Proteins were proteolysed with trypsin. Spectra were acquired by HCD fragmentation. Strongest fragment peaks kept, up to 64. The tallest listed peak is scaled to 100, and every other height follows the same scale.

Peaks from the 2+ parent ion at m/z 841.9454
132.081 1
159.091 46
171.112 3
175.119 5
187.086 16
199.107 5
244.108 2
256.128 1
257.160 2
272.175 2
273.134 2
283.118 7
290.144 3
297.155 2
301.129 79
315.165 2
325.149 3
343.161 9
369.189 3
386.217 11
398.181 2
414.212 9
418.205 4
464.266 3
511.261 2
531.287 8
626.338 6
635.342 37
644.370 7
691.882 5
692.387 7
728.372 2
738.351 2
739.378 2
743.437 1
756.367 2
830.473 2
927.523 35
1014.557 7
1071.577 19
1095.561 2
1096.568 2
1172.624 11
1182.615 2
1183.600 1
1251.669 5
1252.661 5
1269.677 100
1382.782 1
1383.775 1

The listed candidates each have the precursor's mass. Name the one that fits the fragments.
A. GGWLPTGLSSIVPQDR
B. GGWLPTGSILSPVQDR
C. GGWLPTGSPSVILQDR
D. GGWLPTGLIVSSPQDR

C - GGWLPTGSPSVILQDR. The b and y ions that match come to 13 for A, 16 for B, 19 for C and 13 for D.

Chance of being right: 99%
Explained peaks: immonium W (159.091); int PT-CO (171.112); y1 (175.119); int PT (199.107); int GW (244.108); int PTG (256.128); a3 (273.134); b3-H2O (283.118); y2 (290.144); b3 (301.129); int PTGS (343.161); a4 (386.217); b4 (414.212); y3 (418.205); y8²⁺ (464.266); b5 (511.261); y4 (531.287); y12-H2O²⁺ (626.338); y12²⁺ (635.342); y5 (644.370); y13²⁺ (691.882); y13²⁺ iso1 (692.387); a8 (728.372); b8-H2O (738.351); y6 (743.437); b8 (756.367); y7 (830.473); y8 (927.523); y9 (1014.557); y10 (1071.577); y11 (1172.624); y12-H2O (1251.669); y12-NH3 (1252.661); y12 (1269.677)